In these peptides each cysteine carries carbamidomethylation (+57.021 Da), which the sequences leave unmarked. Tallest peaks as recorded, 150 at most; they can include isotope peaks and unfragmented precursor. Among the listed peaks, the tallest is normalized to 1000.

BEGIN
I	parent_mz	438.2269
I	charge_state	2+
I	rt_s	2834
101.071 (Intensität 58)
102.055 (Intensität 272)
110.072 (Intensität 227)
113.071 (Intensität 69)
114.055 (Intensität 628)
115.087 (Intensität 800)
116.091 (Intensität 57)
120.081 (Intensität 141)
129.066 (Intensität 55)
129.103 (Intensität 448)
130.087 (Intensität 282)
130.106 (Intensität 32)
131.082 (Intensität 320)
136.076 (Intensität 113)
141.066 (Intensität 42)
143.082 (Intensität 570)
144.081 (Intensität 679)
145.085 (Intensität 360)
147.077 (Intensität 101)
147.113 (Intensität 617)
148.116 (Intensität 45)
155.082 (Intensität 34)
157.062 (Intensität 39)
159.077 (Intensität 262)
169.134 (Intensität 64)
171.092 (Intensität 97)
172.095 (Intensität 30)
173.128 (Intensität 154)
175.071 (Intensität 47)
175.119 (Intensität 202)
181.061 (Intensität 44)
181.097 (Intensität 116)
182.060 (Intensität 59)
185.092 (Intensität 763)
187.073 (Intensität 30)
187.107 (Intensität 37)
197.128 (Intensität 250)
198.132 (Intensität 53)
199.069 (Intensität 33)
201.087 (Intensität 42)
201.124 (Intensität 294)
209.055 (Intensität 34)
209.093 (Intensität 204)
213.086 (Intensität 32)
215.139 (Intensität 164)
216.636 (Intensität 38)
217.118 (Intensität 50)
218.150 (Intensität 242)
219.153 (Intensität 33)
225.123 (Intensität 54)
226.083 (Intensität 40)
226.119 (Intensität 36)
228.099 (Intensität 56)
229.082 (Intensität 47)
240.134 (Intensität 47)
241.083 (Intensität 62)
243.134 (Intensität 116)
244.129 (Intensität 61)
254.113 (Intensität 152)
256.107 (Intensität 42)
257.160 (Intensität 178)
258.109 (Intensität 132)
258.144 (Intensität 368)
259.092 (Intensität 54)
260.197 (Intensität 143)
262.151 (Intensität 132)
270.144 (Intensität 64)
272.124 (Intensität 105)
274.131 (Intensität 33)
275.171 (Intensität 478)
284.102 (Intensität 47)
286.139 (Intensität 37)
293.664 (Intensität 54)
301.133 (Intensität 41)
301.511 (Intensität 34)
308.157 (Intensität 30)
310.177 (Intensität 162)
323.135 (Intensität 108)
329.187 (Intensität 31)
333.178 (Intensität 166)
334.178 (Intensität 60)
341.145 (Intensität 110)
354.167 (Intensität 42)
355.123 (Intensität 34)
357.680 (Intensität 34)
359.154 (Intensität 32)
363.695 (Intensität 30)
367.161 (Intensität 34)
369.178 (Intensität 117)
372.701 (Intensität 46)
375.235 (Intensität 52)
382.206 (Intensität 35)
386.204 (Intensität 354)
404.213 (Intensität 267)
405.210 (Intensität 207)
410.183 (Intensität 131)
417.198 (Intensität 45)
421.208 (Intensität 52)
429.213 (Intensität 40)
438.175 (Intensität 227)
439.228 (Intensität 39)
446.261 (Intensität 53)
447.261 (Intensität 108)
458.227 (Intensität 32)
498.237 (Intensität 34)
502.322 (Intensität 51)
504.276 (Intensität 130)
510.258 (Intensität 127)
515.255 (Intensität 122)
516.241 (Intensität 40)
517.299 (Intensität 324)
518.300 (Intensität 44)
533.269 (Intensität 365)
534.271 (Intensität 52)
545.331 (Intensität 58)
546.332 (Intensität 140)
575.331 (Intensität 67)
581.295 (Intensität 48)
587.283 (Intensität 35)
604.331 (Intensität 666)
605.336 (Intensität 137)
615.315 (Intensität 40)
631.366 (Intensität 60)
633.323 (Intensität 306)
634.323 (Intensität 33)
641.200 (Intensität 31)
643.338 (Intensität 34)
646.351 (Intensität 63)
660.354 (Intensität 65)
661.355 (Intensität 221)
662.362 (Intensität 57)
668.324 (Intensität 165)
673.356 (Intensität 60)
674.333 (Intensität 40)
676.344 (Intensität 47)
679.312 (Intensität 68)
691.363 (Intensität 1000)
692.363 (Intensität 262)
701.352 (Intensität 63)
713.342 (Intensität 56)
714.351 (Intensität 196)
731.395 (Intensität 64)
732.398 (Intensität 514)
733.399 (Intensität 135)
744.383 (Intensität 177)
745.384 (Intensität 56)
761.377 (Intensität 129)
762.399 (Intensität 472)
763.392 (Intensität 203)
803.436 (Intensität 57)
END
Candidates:
  [+42.0106]-AASSLEQK 99%
PTMs: acetylation on the N-terminus; Elemental formula: C36H62N10O15; Error: -0.4 ppm; Share of listed intensity explained: 40%; Backbone bonds with an ion: 7 of 7; Order not shown by the fragments: none
Ion assignments:
  101.071 Q immonium
  102.055 E immonium
  114.055 b1
  129.103 y1-H2O
  130.087 y1-NH3
  130.106 y1-H2O iso1
  147.113 y1
  148.116 y1 iso1
  185.092 b2
  244.129 a3
  254.113 b3-H2O
  257.160 y2-H2O
  258.144 y2-NH3
  272.124 b3
  275.171 y2
  293.664 y5-H2O++
  341.145 b4-H2O
  359.154 b4
  372.701 y7-H2O++
  386.204 y3-H2O
  404.213 y3
  417.198 SSLE internal
  458.227 SLEQ internal
  517.299 y4
  518.300 y4 iso1
  604.331 y5
  605.336 y5 iso1
  673.356 y6-H2O
  674.333 y6-NH3
  691.363 y6
  692.363 y6 iso1
  744.383 y7-H2O
  745.384 y7-H2O iso1
  762.399 y7

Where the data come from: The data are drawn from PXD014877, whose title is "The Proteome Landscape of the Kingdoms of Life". Sample details: organism: Gallus gallus; fraction: high-pH fraction 7. The digest was prepared with trypsin. Run on Q Exactive, fragmented with HCD.